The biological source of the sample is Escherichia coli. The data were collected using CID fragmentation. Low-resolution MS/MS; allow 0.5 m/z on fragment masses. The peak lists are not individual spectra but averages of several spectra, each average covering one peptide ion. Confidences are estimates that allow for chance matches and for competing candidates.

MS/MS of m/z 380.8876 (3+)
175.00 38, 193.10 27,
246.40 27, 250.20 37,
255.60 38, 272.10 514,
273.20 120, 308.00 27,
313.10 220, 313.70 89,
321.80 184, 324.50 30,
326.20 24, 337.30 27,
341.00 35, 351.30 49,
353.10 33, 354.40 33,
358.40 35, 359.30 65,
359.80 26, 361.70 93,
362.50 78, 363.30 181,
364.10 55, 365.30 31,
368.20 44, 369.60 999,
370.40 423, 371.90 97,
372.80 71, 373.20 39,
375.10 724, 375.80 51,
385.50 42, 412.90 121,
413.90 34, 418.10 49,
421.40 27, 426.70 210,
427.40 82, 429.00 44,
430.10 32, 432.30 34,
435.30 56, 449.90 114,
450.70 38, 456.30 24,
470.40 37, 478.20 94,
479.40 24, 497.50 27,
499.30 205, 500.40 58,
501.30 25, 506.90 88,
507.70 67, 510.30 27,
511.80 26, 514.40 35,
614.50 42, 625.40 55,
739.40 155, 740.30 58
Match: KRLEDNLPR [99%]
Molecular formula: C48H85N17O15 | Explained intensity: 52% | From protein: Glycine--tRNA ligase beta subunit (glyS, P00961) | Species: Escherichia coli | Order not shown by the fragments: R2-D5, N6-L7, P8-R9
Fragment assignments: 272.10 (y2), 499.30 (y4), 506.90 (y8²⁺), 321.80 (b5²⁺), 363.30 (y6-H2O²⁺), 739.40 (b6-NH3), 369.60 (b6-H2O²⁺), 426.70 (b7-NH3²⁺ or b7-H2O²⁺), 375.10 (p-H2O³⁺), 500.40 (y4 isotope), 740.30 (b6-NH3 isotope)